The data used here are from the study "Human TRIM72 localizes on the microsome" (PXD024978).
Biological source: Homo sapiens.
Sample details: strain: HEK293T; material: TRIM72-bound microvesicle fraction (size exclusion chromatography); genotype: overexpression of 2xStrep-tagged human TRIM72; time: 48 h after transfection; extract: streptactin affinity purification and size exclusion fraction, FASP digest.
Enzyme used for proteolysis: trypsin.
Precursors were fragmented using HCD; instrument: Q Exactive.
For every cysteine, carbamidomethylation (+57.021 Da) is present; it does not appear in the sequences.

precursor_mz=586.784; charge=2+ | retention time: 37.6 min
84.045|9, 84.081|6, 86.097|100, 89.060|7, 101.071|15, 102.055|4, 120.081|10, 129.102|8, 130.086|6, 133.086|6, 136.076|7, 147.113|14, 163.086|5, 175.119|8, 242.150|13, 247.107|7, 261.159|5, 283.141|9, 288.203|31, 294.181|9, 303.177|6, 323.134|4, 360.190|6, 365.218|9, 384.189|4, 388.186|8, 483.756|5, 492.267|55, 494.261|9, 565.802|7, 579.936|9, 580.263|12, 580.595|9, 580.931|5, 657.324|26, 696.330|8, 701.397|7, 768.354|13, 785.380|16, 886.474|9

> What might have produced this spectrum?
[Gln->pyro-Glu]-QYIQYEAFK (99%)

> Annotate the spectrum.
y1 = 147.11; y2 = 294.18; y3 = 365.22; y4 = 494.26; y5 = 657.32; y6 = 785.38; b3 = 388.19; y1-H2O = 129.10; y1-NH3 = 130.09; y6-NH3 = 768.35; y6-H2O++ = 384.19; a1 = 84.05; a2 = 247.11; a3 = 360.19; internal IQ = 242.15; immonium K-NH3 = 84.08; immonium L/I = 86.10; immonium Q = 101.07; immonium E = 102.06; immonium F = 120.08; immonium Y = 136.08

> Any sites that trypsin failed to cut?
There are none.